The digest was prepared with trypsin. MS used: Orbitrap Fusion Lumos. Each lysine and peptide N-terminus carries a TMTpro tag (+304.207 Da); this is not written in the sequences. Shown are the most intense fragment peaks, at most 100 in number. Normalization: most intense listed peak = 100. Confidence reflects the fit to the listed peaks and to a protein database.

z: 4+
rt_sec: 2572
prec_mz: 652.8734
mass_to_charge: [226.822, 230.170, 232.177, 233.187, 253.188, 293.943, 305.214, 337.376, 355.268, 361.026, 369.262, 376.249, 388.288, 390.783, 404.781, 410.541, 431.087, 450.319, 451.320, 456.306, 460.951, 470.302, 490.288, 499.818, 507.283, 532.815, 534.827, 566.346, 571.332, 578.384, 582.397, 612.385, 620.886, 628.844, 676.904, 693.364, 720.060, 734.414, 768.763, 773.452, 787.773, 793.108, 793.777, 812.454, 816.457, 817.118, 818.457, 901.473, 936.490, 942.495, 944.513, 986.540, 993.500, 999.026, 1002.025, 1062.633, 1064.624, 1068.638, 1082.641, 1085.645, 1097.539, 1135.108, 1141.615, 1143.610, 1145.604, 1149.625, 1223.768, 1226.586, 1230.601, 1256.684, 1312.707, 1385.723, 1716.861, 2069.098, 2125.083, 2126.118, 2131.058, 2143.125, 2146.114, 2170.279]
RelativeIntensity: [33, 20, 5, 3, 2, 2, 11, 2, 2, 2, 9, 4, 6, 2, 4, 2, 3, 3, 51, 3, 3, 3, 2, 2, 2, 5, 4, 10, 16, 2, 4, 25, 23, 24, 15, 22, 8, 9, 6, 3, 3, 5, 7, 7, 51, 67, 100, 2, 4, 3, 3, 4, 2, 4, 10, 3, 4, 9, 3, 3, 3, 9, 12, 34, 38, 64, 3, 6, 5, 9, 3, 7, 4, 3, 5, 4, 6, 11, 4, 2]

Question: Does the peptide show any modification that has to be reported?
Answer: Negative.

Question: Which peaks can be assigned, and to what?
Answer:
451.320,y1 +K
566.346,y2 +D
1223.768,y5 +PKQ
612.385,y5^2+
676.904,y6^2+ +E
734.414,y7^2+ +D
936.490,y11^2+
369.262,b1^2+ +K
404.781,b2^2+ +A
470.302,b3^2+ +M
571.332,b5^2+ +SD
1256.684,b6 +D
628.844,b6^2+
1385.723,b7 +E
693.364,b7^2+
720.060,b11^3+
773.452,PKQD internal
305.214,tag ion

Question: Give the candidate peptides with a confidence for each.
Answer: KAMSDDEPKQDK - 99%

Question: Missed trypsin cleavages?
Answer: Uncut after K1 and K9; total 2.

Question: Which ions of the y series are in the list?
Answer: y1, y2, y5, y6, y7 and y11.

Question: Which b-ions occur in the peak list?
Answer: b1, b2, b3, b5, b6, b7 and b11.